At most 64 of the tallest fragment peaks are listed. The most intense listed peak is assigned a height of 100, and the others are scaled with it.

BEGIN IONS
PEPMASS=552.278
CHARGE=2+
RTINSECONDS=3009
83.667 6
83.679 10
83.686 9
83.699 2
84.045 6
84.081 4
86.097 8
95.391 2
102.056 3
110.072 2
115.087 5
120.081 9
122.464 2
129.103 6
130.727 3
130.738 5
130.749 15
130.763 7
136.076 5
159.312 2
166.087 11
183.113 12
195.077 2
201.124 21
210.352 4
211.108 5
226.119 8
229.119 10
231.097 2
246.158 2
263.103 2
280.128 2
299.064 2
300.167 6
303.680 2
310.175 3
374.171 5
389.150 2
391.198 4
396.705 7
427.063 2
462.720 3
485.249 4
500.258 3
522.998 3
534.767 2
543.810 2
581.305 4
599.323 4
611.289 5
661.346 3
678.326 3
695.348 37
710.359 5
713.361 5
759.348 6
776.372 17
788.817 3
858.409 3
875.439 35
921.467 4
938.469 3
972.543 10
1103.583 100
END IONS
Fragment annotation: 166.087 y1+ | 391.198 y3+ | 661.346 y5+ | 776.372 y6+ | 875.439 y7+ | 229.119 b2+ | 599.323 b5+ | 300.167 b5++ | 713.361 b6+ | 938.469 b8+ | 374.171 y3-NH3+ | 759.348 y6-NH3+ | 858.409 y7-NH3+ | 211.108 b2-H2O+ | 310.175 b3-H2O+ | 581.305 b5-H2O+ | 695.348 b6-H2O+ | 396.705 b7-H2O++ | 102.056 a1+ | 201.124 a2+ | 226.119 internal-PQ | 485.249 internal-VDRN | 84.045 immonium E-H2O | 120.081 immonium F
Possible sequences:
1. EVVDRNPQF | 99%
Modified residues: none
Theoretical neutral mass: 1102.5407 Da
Intensity explained: 45%
Cleavages seen: 6 of 8
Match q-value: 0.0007
From protein: Transportin-3 (TNPO3, Q9Y5L0)
Position in protein: 490-498
Taxon: Homo sapiens

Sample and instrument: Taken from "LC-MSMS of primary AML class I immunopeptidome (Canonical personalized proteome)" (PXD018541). The sample is from Homo sapiens. Experimental condition: material: xenograft tumor from NSG mouse; clinical group: acute myeloid leukemia; extract: MHC class I peptides. Data were acquired on peptides that had not been treated with a protease. Instrument: Q Exactive HF.